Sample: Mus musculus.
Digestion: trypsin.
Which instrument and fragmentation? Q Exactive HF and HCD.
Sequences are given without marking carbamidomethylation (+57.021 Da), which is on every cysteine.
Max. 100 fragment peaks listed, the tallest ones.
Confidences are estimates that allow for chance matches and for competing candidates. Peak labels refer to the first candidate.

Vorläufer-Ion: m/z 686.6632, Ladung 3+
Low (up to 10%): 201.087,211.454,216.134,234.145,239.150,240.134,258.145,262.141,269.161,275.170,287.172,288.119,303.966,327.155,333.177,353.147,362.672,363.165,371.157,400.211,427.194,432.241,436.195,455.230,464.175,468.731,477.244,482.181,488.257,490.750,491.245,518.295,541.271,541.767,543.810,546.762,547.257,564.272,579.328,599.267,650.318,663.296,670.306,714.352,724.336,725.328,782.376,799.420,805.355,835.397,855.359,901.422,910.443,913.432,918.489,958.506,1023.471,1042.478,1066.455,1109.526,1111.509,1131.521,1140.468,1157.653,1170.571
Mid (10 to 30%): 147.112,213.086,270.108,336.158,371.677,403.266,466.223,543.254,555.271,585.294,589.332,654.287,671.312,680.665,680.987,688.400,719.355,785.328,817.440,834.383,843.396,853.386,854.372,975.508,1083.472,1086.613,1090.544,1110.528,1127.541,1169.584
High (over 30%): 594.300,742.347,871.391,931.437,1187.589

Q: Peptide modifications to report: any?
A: No modification to report.

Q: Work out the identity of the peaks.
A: 147.11 -> y1, 239.15 -> b2-H2O, 240.13 -> b2-NH3, 262.14 -> y2, 270.11 -> PDG internal, 288.12 -> GTE internal, 333.18 -> y3, 371.16 -> PDGT internal, 400.21 -> b6²⁺, 432.24 -> y4, 455.23 -> b7-H2O²⁺, 466.22 -> y9²⁺, 490.75 -> b8-H2O²⁺, 491.25 -> b8-NH3²⁺, 543.25 -> QREE internal, 555.27 -> b9-H2O²⁺, 564.27 -> b9²⁺, 599.27 -> PDGTEV internal, 670.31 -> b11²⁺, 680.67 -> p-H2O³⁺, 680.99 -> p-NH3³⁺, 719.36 -> y7, 782.38 -> b6-NH3, 799.42 -> b6, 805.36 -> b14-NH3²⁺, 834.38 -> y8, 901.42 -> y16²⁺, 910.44 -> b7-NH3, 913.43 -> y9-H2O, 931.44 -> y9, 1042.48 -> y10-H2O, 1109.53 -> b9-H2O, 1110.53 -> b9-NH3, 1127.54 -> b9, 1131.52 -> y11

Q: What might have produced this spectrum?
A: QKQREEQAEPDGTEVADK
Assignment confidence: very high

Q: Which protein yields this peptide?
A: Myosin-2 (Myh2, G3UW82), residues 369 to 386 (not unique: other genes encoding it, 5).

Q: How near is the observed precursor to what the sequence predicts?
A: The calculated m/z is 686.6627, so the error is +0.8 ppm.